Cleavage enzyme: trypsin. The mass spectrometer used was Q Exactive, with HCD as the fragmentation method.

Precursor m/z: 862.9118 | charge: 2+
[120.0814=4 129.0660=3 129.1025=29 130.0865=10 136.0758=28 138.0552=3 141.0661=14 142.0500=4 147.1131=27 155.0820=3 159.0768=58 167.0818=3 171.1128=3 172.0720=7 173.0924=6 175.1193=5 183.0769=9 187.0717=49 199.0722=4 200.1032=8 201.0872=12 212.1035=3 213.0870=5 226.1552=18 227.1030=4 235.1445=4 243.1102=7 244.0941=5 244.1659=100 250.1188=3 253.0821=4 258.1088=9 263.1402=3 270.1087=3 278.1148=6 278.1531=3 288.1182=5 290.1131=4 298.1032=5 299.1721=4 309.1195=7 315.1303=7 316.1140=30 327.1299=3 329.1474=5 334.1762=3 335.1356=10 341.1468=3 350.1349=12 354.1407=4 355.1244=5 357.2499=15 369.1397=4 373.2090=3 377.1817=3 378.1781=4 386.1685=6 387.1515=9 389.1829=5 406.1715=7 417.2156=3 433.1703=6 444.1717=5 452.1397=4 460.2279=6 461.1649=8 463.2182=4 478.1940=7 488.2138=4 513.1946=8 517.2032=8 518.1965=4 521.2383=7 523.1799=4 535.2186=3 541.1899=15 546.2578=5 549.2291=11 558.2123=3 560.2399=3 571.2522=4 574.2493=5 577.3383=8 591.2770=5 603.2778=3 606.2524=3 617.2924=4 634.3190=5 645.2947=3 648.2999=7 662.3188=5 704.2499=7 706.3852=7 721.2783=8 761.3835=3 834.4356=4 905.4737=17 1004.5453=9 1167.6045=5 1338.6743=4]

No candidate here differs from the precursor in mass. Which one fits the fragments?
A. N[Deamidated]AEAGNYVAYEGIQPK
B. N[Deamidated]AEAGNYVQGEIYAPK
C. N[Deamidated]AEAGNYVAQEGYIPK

C, N[Deamidated]AEAGNYVAQEGYIPK. Matched ions (b and y): 13 for A, 12 for B and 15 for C.

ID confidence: high, 98%
Peaks accounted for: 147.1131 -> y1+; 244.1659 -> y2+; 357.2499 -> y3+; 577.3383 -> y5+; 834.4356 -> y7+; 905.4737 -> y8+; 1004.5453 -> y9+; 1167.6045 -> y10+; 1338.6743 -> y12+; 187.0717 -> b2+; 316.1140 -> b3+; 387.1515 -> b4+; 444.1717 -> b5+; 558.2123 -> b6+; 721.2783 -> b7+; 129.1025 -> y1-H2O+; 130.0865 -> y1-NH3+; 226.1552 -> y2-H2O+; 298.1032 -> b3-H2O+; 369.1397 -> b4-H2O+; 541.1899 -> b6-NH3+; 704.2499 -> b7-NH3+; 159.0768 -> a2+; 288.1182 -> a3+; 129.0660 -> int AG; 171.1128 -> int VA; 172.0720 -> int GN; 173.0924 -> int AE-CO; 183.0769 -> int AE-H2O; 200.1032 -> int AQ; 201.0872 -> int AE; 235.1445 -> int YV-CO; 243.1102 -> int AGN; 250.1188 -> int NY-CO; 258.1088 -> int QE; 263.1402 -> int YV; 278.1148 -> int NY; 299.1721 -> int VAQ; 315.1303 -> int QEG; 329.1474 -> int AQE; 334.1762 -> int YVA; 335.1356 -> int GNY; 350.1349 -> int EGY; 377.1817 -> int NYV; 386.1685 -> int AQEG; 406.1715 -> int AGNY; 463.2182 -> int EGYI; 478.1940 -> int QEGY; 136.0758 -> immonium Y